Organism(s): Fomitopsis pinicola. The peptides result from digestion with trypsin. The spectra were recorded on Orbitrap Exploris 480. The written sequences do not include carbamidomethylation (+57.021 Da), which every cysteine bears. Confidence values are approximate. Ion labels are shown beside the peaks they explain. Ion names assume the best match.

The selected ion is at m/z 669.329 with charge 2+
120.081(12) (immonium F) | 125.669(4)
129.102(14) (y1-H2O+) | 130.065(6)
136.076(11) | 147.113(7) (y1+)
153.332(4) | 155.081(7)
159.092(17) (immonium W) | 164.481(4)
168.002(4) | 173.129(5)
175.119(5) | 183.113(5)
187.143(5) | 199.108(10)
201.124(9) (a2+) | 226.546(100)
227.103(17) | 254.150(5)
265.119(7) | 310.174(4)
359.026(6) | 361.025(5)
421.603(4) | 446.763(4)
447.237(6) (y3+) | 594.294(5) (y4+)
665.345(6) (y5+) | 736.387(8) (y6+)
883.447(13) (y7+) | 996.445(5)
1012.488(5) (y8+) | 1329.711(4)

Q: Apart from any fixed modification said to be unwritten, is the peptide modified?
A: No, none to report.

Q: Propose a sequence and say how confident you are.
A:
* LDPEFAAFWNK, 0.99